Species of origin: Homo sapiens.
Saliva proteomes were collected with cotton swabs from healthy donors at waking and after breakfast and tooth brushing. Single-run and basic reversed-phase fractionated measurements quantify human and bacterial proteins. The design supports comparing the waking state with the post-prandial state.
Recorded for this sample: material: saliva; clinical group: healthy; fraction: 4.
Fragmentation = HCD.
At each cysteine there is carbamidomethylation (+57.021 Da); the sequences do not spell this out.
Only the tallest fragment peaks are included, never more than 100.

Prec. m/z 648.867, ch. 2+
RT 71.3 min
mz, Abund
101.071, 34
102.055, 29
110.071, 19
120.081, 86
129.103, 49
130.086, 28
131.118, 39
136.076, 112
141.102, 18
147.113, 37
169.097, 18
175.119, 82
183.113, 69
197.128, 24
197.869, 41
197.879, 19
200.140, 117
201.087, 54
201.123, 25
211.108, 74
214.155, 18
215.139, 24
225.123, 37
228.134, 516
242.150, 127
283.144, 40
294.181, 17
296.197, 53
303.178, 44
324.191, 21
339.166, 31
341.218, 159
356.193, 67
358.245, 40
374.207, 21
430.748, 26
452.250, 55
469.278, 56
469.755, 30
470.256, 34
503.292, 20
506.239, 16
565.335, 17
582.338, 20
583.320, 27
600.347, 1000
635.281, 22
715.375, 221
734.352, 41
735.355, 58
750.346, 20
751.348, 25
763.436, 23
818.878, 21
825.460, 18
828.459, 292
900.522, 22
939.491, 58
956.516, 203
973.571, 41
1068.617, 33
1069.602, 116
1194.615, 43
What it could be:
1. LNLQIDPSIQR | 99%
Modified residues: none
Bond coverage: 8 of 10
Precursor neutral mass: 1295.719 Da
Residues the ladder does not order: L1-N2, S8-I9
Peak assignments:
| m/z | ion |
|---|---|
| 175.12 | y1 |
| 303.18 | y2 |
| 503.29 | y4 |
| 600.35 | y5 |
| 715.38 | y6 |
| 828.46 | y7 |
| 956.52 | y8 |
| 1069.60 | y9 |
| 228.13 | b2 |
| 341.22 | b3 |
| 469.28 | b4 |
| 582.34 | y5-H2O |
| 583.32 | y5-NH3 |
| 939.49 | y8-NH3 |
| 469.76 | y8-H2O^2+ |
| 211.11 | b2-NH3 |
| 324.19 | b3-NH3 |
| 452.25 | b4-NH3 |
| 565.34 | b5-NH3 |
| 200.14 | a2 |
| 183.11 | int SI-H2O |
| 201.12 | int SI |
| 214.16 | int LQ-CO |
| 242.15 | int LQ |
| 356.19 | int NLQ |
| 101.07 | Imm-Q |
| 470.26 | y8-H2O^2+ isotope |